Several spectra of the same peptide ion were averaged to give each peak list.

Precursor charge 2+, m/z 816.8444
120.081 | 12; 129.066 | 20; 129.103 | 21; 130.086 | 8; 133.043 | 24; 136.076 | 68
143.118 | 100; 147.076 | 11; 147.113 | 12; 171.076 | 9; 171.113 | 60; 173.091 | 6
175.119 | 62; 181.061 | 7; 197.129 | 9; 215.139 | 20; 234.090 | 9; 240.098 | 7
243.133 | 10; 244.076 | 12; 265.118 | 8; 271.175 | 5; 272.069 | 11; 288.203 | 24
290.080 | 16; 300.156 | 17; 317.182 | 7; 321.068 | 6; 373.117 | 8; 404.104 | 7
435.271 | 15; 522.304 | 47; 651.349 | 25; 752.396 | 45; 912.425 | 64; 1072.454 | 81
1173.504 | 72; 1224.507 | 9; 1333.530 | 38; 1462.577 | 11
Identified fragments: 120.081 -> imm F; 133.043 -> imm C(cam); 143.118 -> a2; 171.113 -> b2; 175.119 -> y1; 215.139 -> int LE-CO; 243.133 -> int LE; 271.175 -> y2-NH3; 272.069 -> int EC(cam)-H2O; 288.203 -> y2; 290.080 -> int EC(cam); 300.156 -> b3; 321.068 -> int C(cam)C(cam); 435.271 -> y3; 522.304 -> y4; 651.349 -> y5; 752.396 -> y6; 912.425 -> y7; 1072.454 -> y8; 1173.504 -> y9; 1333.530 -> y10; 1462.577 -> y11
Likeliest peptide: GLEC(cam)TC(cam)C(cam)TESFIR
Match confidence: 99%
PTMs: carbamidomethylation on C4, carbamidomethylation on C6 and carbamidomethylation on C7; Formula: C65H105N19O24S3; Calculated mass: 1631.6742 Da; Intensity explained: 76%; Source protein: Hydrogenase-1 small chain (hyaA, P69739); Residues: 59-71; Organism: Escherichia coli; Residues whose order the peaks leave open: G1-L2

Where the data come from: The specimen is from Escherichia coli. Fragmentation was carried out by HCD.